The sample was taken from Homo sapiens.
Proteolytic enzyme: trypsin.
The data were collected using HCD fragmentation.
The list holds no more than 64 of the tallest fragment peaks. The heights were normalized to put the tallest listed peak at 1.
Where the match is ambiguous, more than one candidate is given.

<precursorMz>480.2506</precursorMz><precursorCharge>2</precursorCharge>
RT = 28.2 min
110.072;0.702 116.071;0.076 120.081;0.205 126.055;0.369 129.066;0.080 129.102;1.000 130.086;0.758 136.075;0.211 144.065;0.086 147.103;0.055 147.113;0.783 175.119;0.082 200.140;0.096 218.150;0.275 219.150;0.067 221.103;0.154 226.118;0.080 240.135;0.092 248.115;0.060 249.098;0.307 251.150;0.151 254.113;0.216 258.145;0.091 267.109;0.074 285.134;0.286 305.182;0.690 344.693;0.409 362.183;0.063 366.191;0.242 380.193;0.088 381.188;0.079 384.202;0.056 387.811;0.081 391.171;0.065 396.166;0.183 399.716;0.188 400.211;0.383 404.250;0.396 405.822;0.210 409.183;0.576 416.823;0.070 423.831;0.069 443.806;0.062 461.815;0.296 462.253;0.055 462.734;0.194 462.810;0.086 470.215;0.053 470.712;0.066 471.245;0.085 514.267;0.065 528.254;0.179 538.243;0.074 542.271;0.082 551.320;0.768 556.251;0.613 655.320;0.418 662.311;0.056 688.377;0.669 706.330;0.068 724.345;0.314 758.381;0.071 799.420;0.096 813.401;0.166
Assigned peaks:
147.113,y1
218.150,y2
305.182,y3
404.250,y4
551.320,y5
688.377,y6
344.693,y6^2
144.065,b1
409.183,b3
556.251,b4
655.320,b5
129.102,y1-H2O
130.086,y1-NH3
200.140,y2-H2O
399.716,y7-H2O^2
400.211,y7-NH3^2
254.113,b2-H2O
391.171,b3-H2O
538.243,b4-H2O
724.345,b6-H2O
116.071,a1
381.188,a3
528.254,a4
471.245,precursor-H2O^2
240.135,int(VSA-H2O)
258.145,int(VSA)
285.134,int(HF)
384.202,int(HFV)
110.072,H immonium
120.081,F immonium
Top hit: [Acetyl]-TQHFVSAK (confidence 0.99)
Modifications: acetylation on the N-terminus
Formula: C43H66N12O13
Monoisotopic mass: 958.4872 Da
Matched intensity: 72%
Cleavages seen: 7 of 7
Protein match: Tissue alpha-L-fucosidase (FUCA1, P04066)
Location: 203-210
Species: Homo sapiens
Observed mass: 958.487 Da
Order not shown by the fragments: none